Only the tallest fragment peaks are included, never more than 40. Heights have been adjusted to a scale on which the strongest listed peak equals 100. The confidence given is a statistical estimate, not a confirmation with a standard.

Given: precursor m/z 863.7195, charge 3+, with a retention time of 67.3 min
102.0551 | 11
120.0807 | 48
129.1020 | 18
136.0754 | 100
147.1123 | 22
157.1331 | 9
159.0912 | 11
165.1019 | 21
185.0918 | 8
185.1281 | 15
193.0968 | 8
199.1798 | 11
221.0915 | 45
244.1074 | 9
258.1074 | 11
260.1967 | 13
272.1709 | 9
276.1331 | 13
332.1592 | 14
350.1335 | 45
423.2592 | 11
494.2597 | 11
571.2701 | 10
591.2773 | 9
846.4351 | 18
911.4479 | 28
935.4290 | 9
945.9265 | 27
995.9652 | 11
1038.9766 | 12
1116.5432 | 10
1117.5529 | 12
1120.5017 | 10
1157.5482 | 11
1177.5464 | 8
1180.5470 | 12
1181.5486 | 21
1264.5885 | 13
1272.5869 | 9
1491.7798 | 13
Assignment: YGEYSVYSTFQSHEPEFDYLK
Confidence: high
Elemental formula: C121H161N25O39
Calculated mass: 2588.1384 Da
Explained intensity: 61%
Bonds covered: 10 of 20
Source protein: Serine/threonine-protein phosphatase 2A 55 kDa regulatory subunit B (LOC116298667, A0A6P8I6U5)
Position in protein: 65-85
Order taken from the database: Y1-G2, S5-V6, Y7-Q11, H13-E14, P15-D18
Interpreted peaks:
136.0754	Y immonium
120.0807	F immonium
350.1335	b3
221.0915	b2
911.4479	y7
945.9265	y15++
147.1123	y1
129.1020	y1-H2O
276.1331	internal FQ
1264.5885	y10
260.1967	y2
1038.9766	y17++
102.0551	E immonium
423.2592	y3
1120.5017	y18++
193.0968	a2
1177.5464	y9

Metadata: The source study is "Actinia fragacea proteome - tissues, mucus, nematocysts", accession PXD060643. Origin (species): Actinia fragacea. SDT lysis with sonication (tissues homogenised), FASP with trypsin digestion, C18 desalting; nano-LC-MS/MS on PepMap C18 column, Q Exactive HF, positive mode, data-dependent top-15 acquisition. Sample conditions: material: nematocysts; extract: SDT buffer protein extract, trypsin digest. Proteins were proteolysed with trypsin. The mass spectrometer used for acquisition was Q Exactive HF.